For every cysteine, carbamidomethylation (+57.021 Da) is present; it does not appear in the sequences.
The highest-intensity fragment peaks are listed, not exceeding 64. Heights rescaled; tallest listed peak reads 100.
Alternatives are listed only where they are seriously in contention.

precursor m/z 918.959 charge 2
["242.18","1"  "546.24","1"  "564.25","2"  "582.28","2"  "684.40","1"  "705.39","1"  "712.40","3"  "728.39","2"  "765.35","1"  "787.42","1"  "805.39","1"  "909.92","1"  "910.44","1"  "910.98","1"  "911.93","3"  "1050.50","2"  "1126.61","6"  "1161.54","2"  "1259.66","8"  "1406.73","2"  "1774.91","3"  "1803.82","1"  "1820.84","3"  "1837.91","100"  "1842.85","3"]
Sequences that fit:
1. LKTEDSLMPEEEFLR [0.60]
Assignments:
- 1050.50: y(8)
- 582.28: y(9) 2+
- 242.18: b(2)
- 787.42: b(7)
- 805.39: y(6)-NH3
- 910.44: precursor-NH3 2+

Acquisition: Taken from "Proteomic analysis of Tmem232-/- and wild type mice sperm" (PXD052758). Derived from Mus musculus. Sample details: material: sperm from caudal epididymis; time: 8 weeks old; multiplexed genotypes: Tmem232 knockout and wild type. Protein digestion was performed with trypsin. The data come from timsTOF Pro. Fragment m/z values are singly charged equivalents where a charge could be assigned, and as recorded otherwise.